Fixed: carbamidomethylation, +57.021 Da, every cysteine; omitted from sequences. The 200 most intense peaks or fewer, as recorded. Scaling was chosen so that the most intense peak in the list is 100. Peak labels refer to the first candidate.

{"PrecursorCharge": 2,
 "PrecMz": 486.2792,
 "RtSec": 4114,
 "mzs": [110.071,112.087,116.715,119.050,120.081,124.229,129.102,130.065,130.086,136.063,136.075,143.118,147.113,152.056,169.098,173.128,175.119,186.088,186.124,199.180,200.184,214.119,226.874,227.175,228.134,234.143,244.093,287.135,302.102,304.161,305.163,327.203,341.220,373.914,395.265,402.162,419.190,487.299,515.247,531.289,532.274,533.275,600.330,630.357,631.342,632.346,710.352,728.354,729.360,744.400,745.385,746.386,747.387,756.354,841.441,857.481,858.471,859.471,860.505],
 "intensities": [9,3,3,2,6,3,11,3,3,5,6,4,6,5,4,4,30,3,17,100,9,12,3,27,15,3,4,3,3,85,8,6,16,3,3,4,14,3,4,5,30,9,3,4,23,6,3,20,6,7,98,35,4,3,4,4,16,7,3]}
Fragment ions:
ion	m/z
y1 +R	175.12
y2 +E	304.16
y3 +N[+0.9840]	419.19
y4 +L	532.27
y5 +V	631.34
y6 +N	745.39
y7 +L	858.47
b2 +LL	227.18
b3 +N	341.22
y2-NH3	287.14
y3-NH3	402.16
y4-NH3	515.25
y6-NH3	728.35
y7-NH3	841.44
a2	199.18
internal NV-CO	186.12
internal NV	214.12
internal LN	228.13
internal LNV	327.20
R-NH3 immonium	112.09
a2 isotope	200.18
y2 isotope	305.16
y4 isotope	533.28
y5 isotope	632.35
y6-NH3 isotope	729.36
y6 isotope	746.39
y6 2nd isotope	747.39
y7 isotope	859.47
Possible identities:
1. LLNVLN[+0.9840]ER, 0.99
Formula: C42H74N12O14
Bonds covered: 7 of 7
Protein match: Glutathione S-transferase enzyme with thioredoxin-like domain protein (gst, Q1LDI5)
Residues: 160-167
Taxon: Cupriavidus metallidurans

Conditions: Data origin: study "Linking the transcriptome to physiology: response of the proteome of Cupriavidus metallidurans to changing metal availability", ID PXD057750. The sample is from Cupriavidus metallidurans CH34. Recorded for this sample: medium: Tris-buffered mineral salt medium with sodium gluconate. The digesting enzyme was trypsin. The instrument in this experiment was Orbitrap Exploris 480; ions were fragmented by HCD.